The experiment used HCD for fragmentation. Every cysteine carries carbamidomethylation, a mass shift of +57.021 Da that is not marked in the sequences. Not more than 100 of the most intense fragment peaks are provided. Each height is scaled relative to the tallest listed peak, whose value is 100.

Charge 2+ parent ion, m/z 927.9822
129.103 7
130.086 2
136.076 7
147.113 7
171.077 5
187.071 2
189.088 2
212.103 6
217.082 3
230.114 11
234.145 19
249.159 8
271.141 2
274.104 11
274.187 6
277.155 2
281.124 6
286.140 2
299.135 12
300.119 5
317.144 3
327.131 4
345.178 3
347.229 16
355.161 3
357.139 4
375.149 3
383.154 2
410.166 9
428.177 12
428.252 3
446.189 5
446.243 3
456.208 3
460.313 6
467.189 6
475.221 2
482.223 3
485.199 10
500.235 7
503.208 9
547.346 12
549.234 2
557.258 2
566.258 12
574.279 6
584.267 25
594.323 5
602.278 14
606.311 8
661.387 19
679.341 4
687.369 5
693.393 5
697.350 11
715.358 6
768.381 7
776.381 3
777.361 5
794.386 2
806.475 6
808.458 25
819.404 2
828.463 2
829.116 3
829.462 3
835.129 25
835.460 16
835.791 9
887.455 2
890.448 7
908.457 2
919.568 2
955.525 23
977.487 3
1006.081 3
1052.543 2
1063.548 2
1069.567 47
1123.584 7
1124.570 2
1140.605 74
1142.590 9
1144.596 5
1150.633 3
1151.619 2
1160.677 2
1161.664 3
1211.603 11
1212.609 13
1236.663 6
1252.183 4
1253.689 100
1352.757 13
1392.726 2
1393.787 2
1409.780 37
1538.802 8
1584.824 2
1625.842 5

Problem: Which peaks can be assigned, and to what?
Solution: 129.103 = y(1)-H2O, 130.086 = y(1)-NH3, 147.113 = y(1), 171.077 = internal TS-H2O, 187.071 = internal EG, 189.088 = internal TS, 212.103 = b(3)-H2O, 217.082 = internal SE, 230.114 = b(3), 234.145 = y(2), 274.104 = internal SEG, 286.140 = internal EGV, 299.135 = b(4)-H2O, 317.144 = b(4), 347.229 = y(3), 375.149 = internal TSEG, 428.177 = b(5)-H2O, 428.252 = internal NSLL, 446.189 = b(5), 446.243 = internal LANF, 460.313 = y(4), 485.199 = b(6)-H2O, 503.208 = b(6), 547.346 = y(5), 584.267 = b(7)-H2O, 602.278 = b(7), 661.387 = y(6), 687.369 = a(8), 697.350 = b(8)-H2O, 715.358 = b(8), 808.458 = y(7), 955.525 = y(8), 1052.543 = y(9)-NH3, 1069.567 = y(9), 1123.584 = y(10)-NH3, 1140.605 = y(10), 1236.663 = y(11)-NH3, 1253.689 = y(11), 1352.757 = y(12), 1409.780 = y(13), 1625.842 = y(15)

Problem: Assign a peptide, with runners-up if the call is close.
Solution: GATSEGVLANFFNSLLSK
How sure: 0.99
Lower-ranked matches: none in contention

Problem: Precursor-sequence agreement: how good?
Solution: The calculated value is m/z 927.9834, and the resulting error is -1.3 ppm.